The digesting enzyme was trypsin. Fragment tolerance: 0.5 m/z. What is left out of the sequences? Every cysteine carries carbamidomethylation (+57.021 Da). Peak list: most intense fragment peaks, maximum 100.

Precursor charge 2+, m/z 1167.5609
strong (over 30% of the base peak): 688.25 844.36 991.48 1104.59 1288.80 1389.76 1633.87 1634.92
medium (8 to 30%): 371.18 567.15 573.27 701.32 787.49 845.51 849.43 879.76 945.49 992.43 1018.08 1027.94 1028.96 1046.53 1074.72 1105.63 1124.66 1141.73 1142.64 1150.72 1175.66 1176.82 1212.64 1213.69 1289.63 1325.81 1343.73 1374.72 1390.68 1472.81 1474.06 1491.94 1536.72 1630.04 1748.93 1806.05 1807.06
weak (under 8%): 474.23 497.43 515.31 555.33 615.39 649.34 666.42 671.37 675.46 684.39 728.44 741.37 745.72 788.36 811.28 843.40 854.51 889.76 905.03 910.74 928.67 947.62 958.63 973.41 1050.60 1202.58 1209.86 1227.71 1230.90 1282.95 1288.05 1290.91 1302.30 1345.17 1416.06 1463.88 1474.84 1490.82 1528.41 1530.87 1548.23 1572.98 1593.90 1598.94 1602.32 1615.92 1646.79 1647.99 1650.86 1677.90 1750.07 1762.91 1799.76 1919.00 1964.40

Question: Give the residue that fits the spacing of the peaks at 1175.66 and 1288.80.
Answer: Observed 113.14, residue mass 113.08, matched to leucine or isoleucine (L/I).

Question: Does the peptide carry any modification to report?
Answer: Yes (a heavy SILAC label on R22).

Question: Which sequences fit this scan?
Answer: VSLNDGDPFTIALFGVDSDADR[+10.0083], 99%

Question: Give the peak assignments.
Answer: y3 = 371.18, y5-H2O = 555.33, y5 = 573.27, y6-NH3 = 671.37, b7-NH3 = 684.39, y6 = 688.25, b7 = 701.32, y7 = 787.49, y7 isotope = 788.36, y8 = 844.36, y8 isotope = 845.51, b9 = 945.49, y9-H2O = 973.41, y9 = 991.48, y9 isotope = 992.43, y19^2+ = 1018.08, b10 = 1046.53, y20^2+ = 1074.72, y10 = 1104.59, y10 isotope = 1105.63, b11-NH3 = 1142.64, y11 = 1175.66, y11 isotope = 1176.82, b12-H2O = 1212.64, b12-H2O isotope = 1213.69, y12 = 1288.80, y12 isotope = 1289.63, b13-H2O = 1325.81, b13 = 1343.73, y13 = 1389.76, y13 isotope = 1390.68, b14-H2O = 1472.81, b14 = 1490.82, b15-NH3 = 1530.87, y14 = 1536.72, y15-H2O = 1615.92, y15 = 1633.87, y15 isotope = 1634.92, b16 = 1646.79, y16 = 1748.93, y16 isotope = 1750.07, y17 = 1806.05, y17 isotope = 1807.06

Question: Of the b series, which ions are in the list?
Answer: b7, b9, b10, b13, b14 and b16.

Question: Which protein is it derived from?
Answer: Cell envelope-related transcriptional attenuator (NWMN_2211, A0A0H3KIE3), residues 61 to 82.

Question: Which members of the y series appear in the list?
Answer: y3, y5, y6, y7, y8, y9, y10, y11, y12, y13, y14, y15, y16, y17, y19 and y20.